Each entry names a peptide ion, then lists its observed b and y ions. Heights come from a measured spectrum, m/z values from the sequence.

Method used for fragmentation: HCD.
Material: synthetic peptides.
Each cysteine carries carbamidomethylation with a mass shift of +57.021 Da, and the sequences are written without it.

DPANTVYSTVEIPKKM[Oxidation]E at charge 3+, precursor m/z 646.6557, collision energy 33
148.060	9	y(1)
213.087	34	b(2)
284.124	23	b(3)
295.096	6	y(2)
324.673	11	y(5)^2
381.215	5	y(6)^2
398.167	9	b(4)
423.191	14	y(3)
445.736	3	y(7)^2
495.270	3	y(8)^2
499.215	9	b(5)
545.794	4	y(9)^2
551.286	6	y(4)
589.310	10	y(10)^2
598.283	10	b(6)
648.339	100	y(5)
670.842	23	y(11)^2
720.376	9	y(12)^2
761.423	17	y(6)
770.900	7	y(13)^2
827.921	8	y(14)^2
848.378	3	b(8)
863.440	4	y(15)^2
890.465	20	y(7)
949.426	2	b(9)
989.534	8	y(8)
1090.581	6	y(9)
1177.613	11	y(10)
1340.677	9	y(11)
1439.745	1	y(12)

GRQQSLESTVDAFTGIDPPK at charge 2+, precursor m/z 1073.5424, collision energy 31
147.113	1	y(1)
244.166	13	y(2)
341.218	100	y(3)
456.245	4	y(4)
601.294	1	b(11)^2
626.351	2	y(6)
727.398	2	y(7)
789.381	1	b(15)^2
799.406	4	b(7)
903.437	1	b(17)^2
945.504	5	y(9)
1201.581	9	b(11)
1419.686	1	b(13)
1805.866	14	b(17)

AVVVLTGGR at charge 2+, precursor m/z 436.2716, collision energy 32
171.113	67	b(2)
175.119	8	y(1)
232.140	1	y(2)
252.150	1	y(5)^2
270.181	38	b(3)
289.162	15	y(3)
369.250	6	b(4)
390.210	44	y(4)
482.334	1	b(5)
503.294	100	y(5)
602.362	86	y(6)
701.430	75	y(7)
800.499	1	y(8)